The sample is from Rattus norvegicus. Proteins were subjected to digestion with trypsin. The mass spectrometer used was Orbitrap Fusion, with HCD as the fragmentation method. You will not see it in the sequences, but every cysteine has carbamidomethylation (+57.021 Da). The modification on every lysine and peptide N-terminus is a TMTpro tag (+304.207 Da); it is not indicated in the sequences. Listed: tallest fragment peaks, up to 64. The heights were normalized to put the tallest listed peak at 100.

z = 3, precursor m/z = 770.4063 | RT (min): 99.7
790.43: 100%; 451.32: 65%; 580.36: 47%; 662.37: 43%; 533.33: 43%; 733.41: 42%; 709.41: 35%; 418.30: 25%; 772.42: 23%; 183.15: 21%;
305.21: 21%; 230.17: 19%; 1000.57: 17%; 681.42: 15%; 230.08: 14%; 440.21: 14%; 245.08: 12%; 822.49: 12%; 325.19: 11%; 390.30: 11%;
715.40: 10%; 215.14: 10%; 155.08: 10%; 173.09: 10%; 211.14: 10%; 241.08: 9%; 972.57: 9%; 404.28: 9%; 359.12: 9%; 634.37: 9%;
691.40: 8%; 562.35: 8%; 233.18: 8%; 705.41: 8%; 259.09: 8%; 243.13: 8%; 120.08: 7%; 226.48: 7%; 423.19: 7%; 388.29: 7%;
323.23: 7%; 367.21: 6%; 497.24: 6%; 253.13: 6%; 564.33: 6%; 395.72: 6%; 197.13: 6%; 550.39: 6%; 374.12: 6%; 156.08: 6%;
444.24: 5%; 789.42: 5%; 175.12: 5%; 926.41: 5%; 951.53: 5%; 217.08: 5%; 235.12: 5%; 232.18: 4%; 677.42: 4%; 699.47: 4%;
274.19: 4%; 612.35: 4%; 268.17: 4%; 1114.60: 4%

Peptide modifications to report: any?
No modification to report.

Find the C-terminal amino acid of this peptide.
K, lysine.

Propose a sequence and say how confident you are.
1. IDEAGPLNDEELEEK: almost certain

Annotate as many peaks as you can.
155.08: internal GP
183.15: internal PL-CO
211.14: internal PL
215.14: internal EL-CO
217.08: internal DE-CO
230.08: internal ND
241.08: internal EE-H2O
243.13: internal EL
245.08: internal DE
259.09: internal EE
268.17: internal GPL
305.21: whole tag
325.19: internal PLN
359.12: internal NDE
374.12: internal DEE
390.30: a1
418.30: b1
440.21: internal PLND
451.32: y1
533.33: b2
562.35: y2-H2O
580.36: y2
634.37: a3
662.37: b3
691.40: y3-H2O
705.41: a4
709.41: y3
715.40: b4-H2O
733.41: b4
772.42: b5-H2O
790.43: b5
822.49: y4
951.53: y5
972.57: a7
1000.57: b7
1114.60: b8